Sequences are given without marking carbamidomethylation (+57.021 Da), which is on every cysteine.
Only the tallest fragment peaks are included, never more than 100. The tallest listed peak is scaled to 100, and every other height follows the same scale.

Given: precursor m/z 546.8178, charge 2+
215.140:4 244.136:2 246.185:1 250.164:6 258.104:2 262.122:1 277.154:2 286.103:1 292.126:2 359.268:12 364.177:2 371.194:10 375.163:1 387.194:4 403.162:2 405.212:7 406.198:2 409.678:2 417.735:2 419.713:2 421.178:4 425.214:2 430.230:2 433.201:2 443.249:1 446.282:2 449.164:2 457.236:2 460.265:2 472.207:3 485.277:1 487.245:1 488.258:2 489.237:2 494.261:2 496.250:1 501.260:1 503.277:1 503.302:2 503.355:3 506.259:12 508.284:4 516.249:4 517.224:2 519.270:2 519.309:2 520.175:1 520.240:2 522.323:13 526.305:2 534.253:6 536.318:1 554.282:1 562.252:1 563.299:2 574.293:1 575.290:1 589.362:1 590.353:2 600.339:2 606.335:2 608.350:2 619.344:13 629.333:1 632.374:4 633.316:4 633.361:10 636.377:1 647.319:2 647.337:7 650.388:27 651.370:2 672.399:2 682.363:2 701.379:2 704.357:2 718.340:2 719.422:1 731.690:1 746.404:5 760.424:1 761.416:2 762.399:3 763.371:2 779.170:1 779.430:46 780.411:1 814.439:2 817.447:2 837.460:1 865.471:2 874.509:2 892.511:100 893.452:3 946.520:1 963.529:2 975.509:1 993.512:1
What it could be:
#1 SILEQYLVK, probability 99%
PTMs: none
Theoretical neutral mass: 1091.6227 Da
Precursor error: -1.5 ppm
Backbone bonds with an ion: 8 of 8
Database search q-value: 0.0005
Protein: GPI ethanolamine phosphate transferase 1 (MCD4, P36051)
Residues whose order the peaks leave open: none
Assignments:
  246.185 y2+
  359.268 y3+
  522.323 y4+
  650.388 y5+
  779.430 y6+
  892.511 y7+
  503.302 y8++
  443.249 b4+
  946.520 b8+
  633.361 y5-NH3+
  761.416 y6-H2O+
  762.399 y6-NH3+
  874.509 y7-H2O+
  554.282 b5-NH3+
  277.154 internal YL
  371.194 internal LEQ
  405.212 internal QYL
  534.253 internal LEQY

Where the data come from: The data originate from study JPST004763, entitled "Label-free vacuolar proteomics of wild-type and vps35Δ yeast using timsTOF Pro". The analysed material came from Saccharomyces cerevisiae. Conditions of this sample: strain: BY4741; material: isolated vacuoles; genotype: wild type; time: stationary phase. Proteins were cut into peptides with trypsin. The measurements were made on timsTOF Pro.